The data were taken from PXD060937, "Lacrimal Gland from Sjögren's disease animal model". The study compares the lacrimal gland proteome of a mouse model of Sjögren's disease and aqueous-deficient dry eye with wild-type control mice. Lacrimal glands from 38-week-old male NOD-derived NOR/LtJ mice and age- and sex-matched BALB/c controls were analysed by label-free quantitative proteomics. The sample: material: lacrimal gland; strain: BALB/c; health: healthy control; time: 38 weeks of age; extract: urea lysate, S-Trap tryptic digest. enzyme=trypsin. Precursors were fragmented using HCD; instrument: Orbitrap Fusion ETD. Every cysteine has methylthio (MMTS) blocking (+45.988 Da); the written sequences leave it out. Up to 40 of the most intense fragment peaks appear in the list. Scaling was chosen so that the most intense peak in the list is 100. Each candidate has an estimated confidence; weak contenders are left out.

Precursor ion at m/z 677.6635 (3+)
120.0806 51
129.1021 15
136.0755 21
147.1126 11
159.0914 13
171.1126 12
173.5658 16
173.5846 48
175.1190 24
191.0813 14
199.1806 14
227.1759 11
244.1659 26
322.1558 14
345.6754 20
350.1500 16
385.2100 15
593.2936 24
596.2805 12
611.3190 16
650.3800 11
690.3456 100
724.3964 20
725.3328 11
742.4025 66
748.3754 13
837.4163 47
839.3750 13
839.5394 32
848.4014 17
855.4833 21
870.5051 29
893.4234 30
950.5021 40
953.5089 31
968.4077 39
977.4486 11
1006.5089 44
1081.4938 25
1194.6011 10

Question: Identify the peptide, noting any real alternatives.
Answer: {"GSSHQVENEILFPGCVLR": 0.99}

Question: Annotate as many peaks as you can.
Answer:
* 175.1190 = y1
* 593.2936 = y5
* 690.3456 = y6
* 345.6754 = y6 2+
* 837.4163 = y7
* 950.5021 = y8
* 596.2805 = b6
* 725.3328 = b7
* 839.3750 = b8
* 968.4077 = b9
* 1081.4938 = b10
* 1194.6011 = b11
* 748.3754 = b14 2+
* 199.1806 = internal IL-CO
* 227.1759 = internal IL
* 120.0806 = F immonium

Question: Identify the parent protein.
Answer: SEC14-like protein 4 (Sec14l4, Q8R0F9), residues 287 to 304.